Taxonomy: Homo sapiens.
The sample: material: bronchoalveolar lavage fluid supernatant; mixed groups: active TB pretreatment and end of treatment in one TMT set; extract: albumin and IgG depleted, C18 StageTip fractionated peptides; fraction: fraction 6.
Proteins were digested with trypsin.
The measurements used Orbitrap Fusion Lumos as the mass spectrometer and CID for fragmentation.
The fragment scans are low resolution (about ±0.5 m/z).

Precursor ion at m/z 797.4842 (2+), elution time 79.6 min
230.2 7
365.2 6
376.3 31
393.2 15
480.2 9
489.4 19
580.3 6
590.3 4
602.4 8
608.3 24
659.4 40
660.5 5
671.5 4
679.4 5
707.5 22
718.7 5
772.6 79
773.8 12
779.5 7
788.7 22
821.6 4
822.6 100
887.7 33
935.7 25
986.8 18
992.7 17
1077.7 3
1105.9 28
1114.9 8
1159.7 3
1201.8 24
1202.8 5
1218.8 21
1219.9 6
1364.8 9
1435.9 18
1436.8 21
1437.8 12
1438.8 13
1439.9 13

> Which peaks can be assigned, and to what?
- 365.2: a1
- 376.3: y1
- 393.2: b1
- 480.2: b2
- 489.4: y2
- 580.3: a3
- 590.3: b3-H2O
- 602.4: y3
- 608.3: b3
- 659.4: y4
- 660.5: y4 iso1
- 679.4: a4
- 707.5: b4
- 772.6: y5
- 788.7: prec-H2O 2+
- 822.6: b5
- 887.7: y6
- 935.7: b6
- 986.8: y7
- 992.7: b7
- 1077.7: a8
- 1105.9: b8
- 1114.9: y8
- 1201.8: y9
- 1202.8: y9 iso1
- 1218.8: b9
- 1219.9: b9 iso1

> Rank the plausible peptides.
#1 [+229.1629]-YSQVDIGLIK[+229.1629] (confidence 99%)

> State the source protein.
Haptoglobin (HP, P00738), residues 242 to 251.

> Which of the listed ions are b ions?
b1, b2, b3, b4, b5, b6, b7, b8 and b9.

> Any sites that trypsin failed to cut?
Zero.